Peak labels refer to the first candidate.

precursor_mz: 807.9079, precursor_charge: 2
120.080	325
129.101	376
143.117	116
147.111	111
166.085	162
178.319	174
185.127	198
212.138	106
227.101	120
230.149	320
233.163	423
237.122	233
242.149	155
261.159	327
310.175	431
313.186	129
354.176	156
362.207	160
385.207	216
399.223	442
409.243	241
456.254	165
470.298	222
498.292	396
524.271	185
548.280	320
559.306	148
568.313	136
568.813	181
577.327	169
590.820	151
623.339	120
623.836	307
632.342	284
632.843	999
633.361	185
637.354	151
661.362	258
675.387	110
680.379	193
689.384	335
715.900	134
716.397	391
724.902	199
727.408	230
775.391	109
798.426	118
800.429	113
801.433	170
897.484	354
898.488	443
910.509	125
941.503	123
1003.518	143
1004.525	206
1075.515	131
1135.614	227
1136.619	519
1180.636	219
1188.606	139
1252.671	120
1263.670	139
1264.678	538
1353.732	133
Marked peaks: 120.080 [immonium F]; 727.408 [y6]; 1180.636 [y11]; 590.820 [y11^2]; 941.503 [y8]
What it could be:
#1 TAFDPAAVDPVQLDR [tentative, 60%]
#2 none of these [tentative, 40%]
Precursor neutral mass: 1613.801 Da

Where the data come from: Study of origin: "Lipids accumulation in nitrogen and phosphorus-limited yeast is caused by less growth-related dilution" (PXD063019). The study covers Yarrowia lipolytica and Rhodotorula toruloides. The study tests whether lipid accumulation in nitrogen- or phosphorus-limited oleaginous yeasts comes from higher lipid biosynthetic flux or from less dilution by growth, using 13C-glucose tracing and quantitative proteomics in Rhodotorula toruloides and Yarrowia lipolytica. These runs are label-free, absolute-quantification proteomics of R. toruloides lysate spiked with the UPS2 standard and fractionated by reverse-phase HPLC. Recorded for this sample: strain: IFO0880; material: cells; method: label-free data-dependent acquisition, Orbitrap Fusion Lumos. Digest: trypsin. MS/MS fragmentation: HCD.